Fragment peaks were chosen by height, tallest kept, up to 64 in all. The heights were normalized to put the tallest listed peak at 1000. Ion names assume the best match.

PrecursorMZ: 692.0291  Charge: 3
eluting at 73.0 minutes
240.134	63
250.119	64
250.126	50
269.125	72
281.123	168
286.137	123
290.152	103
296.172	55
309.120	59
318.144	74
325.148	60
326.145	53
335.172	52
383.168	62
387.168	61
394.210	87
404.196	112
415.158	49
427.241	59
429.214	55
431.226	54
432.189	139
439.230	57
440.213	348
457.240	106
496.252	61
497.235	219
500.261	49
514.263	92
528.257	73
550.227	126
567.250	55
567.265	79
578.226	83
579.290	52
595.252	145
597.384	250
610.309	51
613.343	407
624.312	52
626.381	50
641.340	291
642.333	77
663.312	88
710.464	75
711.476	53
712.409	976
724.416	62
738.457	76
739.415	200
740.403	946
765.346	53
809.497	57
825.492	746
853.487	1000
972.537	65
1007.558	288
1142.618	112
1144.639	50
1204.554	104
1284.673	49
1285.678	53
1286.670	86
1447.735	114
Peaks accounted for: 269.125 (PGN internal) | 286.137 (y3-NH3) | 318.144 (PGY internal) | 326.145 (GPGN internal) | 427.241 (b8 2+) | 431.226 (LPGY internal) | 432.189 (PGYN internal) | 440.213 (y5-NH3) | 457.240 (y5) | 497.235 (y6-NH3) | 500.261 (a5) | 514.263 (y6) | 528.257 (b5) | 595.252 (PGYNY internal) | 610.309 (y7-NH3) | 613.343 (a6) | 624.312 (b6-NH3) | 641.340 (b6) | 712.409 (a7) | 740.403 (b7) | 825.492 (a8) | 853.487 (b8) | 1007.558 (b10) | 1204.554 (y12-NH3) | 1284.673 (b12) | 1285.678 (b12 isotope) | 1447.735 (b13)
Likeliest peptide: DQARGLVLPGYNYLGPGNGL
Match confidence: 90%
Monoisotopic mass: 2073.0643 Da | Matched intensity: 69% | Bond coverage: 9 of 19 | Precursor neutral mass: 2073.065 Da | Order not fixed by the main ion series: D1-G5, P9-G10, Y11-N12, P16-L20

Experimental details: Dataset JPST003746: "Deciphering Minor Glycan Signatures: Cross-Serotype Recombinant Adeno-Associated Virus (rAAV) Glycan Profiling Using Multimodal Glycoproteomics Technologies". The sample: organism: adeno-associated virus (recombinant vector); strain: AAV serotype 5; material: purified recombinant AAV vector preparation. Proteolysis was carried out with Asp-N. Acquisition instrument: timsTOF fleX MALDI-2.